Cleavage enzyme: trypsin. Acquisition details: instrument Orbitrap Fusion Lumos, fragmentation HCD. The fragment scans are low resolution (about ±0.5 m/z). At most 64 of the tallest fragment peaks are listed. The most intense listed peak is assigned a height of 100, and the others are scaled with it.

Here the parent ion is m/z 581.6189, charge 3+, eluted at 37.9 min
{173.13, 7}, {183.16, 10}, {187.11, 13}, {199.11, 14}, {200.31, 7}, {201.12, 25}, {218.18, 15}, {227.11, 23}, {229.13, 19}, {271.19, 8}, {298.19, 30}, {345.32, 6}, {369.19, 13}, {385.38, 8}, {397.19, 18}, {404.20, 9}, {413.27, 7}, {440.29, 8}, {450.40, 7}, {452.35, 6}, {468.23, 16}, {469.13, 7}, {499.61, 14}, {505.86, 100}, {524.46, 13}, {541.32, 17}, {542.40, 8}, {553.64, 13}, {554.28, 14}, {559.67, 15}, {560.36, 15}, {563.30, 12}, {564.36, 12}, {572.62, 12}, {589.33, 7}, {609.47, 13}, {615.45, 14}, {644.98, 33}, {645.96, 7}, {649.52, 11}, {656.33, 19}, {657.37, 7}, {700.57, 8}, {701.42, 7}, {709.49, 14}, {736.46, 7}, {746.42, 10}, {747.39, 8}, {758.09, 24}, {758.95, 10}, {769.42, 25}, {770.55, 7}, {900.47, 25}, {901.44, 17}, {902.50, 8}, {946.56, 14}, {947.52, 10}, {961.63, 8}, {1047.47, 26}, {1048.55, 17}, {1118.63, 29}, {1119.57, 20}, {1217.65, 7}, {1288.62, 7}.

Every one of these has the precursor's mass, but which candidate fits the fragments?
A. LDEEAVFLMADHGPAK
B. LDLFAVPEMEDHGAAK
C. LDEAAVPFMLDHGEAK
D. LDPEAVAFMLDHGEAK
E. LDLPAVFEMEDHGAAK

D - LDPEAVAFMLDHGEAK. Matched fragment ions of the b and y series: 8 for A, 7 for B, 15 for C, 20 for D and 6 for E.

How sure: 0.99
Annotated peaks: {"y14(3+)": 505.86, "y12(2+)": 644.98, "a3": 298.19, "y10": 1118.63, "y9": 1047.47, "a2 or y2-NH3": 201.12, "y8": 900.47, "y7": 769.42, "y14(2+)": 758.09, "y10 isotope": 1119.57, "y6": 656.33, "b2": 229.13, "y8 isotope": 901.44, "y9 isotope": 1048.55, "y5": 541.32, "y2": 218.18, "y10(2+)": 559.67, "y13(2+)": 709.49, "y11(2+)": 609.47, "y9(2+)": 524.46, "y4": 404.20, "y13-H2O(2+)": 700.57, "y5 isotope": 542.40, "y7(2+)": 385.38, "y5(2+)": 271.19, "y7 isotope": 770.55, "y11": 1217.65, "b8-H2O(2+)": 413.27, "y12": 1288.62, "y6 isotope": 657.37}